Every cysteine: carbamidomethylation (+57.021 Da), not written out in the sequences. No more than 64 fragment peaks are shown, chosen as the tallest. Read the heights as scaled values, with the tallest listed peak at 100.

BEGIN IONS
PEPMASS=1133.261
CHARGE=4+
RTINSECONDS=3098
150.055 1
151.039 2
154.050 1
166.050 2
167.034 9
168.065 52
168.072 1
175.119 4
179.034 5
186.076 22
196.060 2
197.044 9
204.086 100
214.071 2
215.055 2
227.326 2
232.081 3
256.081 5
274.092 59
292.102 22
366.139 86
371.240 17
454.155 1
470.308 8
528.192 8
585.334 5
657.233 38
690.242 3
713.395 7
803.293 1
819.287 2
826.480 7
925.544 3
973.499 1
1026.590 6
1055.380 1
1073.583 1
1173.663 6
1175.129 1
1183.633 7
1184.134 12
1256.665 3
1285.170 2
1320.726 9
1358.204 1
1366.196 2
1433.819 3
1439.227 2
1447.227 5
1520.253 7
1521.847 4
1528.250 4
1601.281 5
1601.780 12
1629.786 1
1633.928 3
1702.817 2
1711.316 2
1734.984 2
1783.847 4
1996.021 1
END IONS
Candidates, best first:
1) VSNQTLSLFFTVLQDVPVR carrying about 2367 Da of N-glycan of unsettled composition (90%)
Labelled peaks:
* 204.09 = HexNAc oxonium
* 366.14 = HexHexNAc oxonium
* 274.09 = NeuAc-H2O oxonium
* 168.07 = HexNAc-2H2O oxonium
* 657.23 = HexHexNAcNeuAc oxonium
* 186.08 = HexNAc-H2O oxonium
* 292.10 = NeuAc oxonium
* 371.24 = y3
* 1184.13 = Y1^2 13C
* 1320.73 = y11
* 470.31 = y4
* 528.19 = Hex2HexNAc oxonium
* 826.48 = y7
* 713.40 = y6
* 1183.63 = Y1^2
* 1173.66 = y10
* 1026.59 = y9
* 585.33 = y5
* 1447.23 = Y4^2
* 1528.25 = Y5^2
* 175.12 = y1
* 925.54 = y8
* 1433.82 = y12
* 1633.93 = y14
* 1366.20 = Y3^2
* 1734.98 = y15
* 1285.17 = Y2^2
* 973.50 = b9-17

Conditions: The sample: material: plasma. Protein digestion was performed with trypsin. Fragmentation was done with HCD.